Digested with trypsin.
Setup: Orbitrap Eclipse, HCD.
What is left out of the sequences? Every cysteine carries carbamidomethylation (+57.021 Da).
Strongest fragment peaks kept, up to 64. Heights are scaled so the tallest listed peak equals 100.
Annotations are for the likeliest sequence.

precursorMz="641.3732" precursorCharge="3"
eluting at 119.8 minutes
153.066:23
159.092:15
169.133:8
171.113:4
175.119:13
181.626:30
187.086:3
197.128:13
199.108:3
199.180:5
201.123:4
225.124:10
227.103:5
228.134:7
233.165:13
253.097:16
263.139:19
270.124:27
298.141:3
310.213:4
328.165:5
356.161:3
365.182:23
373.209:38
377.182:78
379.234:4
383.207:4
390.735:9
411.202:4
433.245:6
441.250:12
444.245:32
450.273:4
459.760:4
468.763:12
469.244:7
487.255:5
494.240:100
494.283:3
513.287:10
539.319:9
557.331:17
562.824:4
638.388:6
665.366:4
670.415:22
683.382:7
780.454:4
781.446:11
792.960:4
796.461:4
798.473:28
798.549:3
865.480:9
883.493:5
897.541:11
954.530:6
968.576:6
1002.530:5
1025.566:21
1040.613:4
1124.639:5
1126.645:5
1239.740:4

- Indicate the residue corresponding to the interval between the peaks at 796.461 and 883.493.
  Observed 87.032, residue mass 87.032, matched to serine (S).

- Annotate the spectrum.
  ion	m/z
y3+ +PEK	373.209
y4+ +A	444.245
y5+ +I	557.331
y6+ +L	670.415
y7+ +Q	798.473
y8+ +V	897.541
y9+ +A	968.576
y11+ +SA	1126.645
y12+ +L	1239.740
b2+ +EP	227.103
b4+ +FI	487.255
b6+ +PV	683.382
b7+ +L	796.461
b8+ +S	883.493
b9+ +A	954.530
b10+ +A	1025.566
b11+ +V	1124.639
y5-H2O+	539.319
y7-NH3+	781.446
y7-H2O++	390.735
b3-H2O+	356.161
b4-H2O+	469.244
b6-H2O+	665.366
b8-H2O+	865.480
a2+	199.108
int(APE)	298.141
int(IPV)	310.213

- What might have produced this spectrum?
  #1 EPFIPVLSAAVQLIAPEK (confidence 0.99)

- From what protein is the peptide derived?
  HEAT repeat-containing protein 1 (Heatr1, A0A8C2MP98), residues 1686 to 1703; number of other genes with the same peptide: 1.

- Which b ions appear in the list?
  b2, b4, b6, b7, b8, b9, b10 and b11.

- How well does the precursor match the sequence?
  The calculated value is m/z 641.3714, and the resulting error is +2.8 ppm.

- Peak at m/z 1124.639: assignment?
  The m/z 1124.639 peak is b11+, meaning the first 11 residues (EPFIPVLSAAV), charge 1+.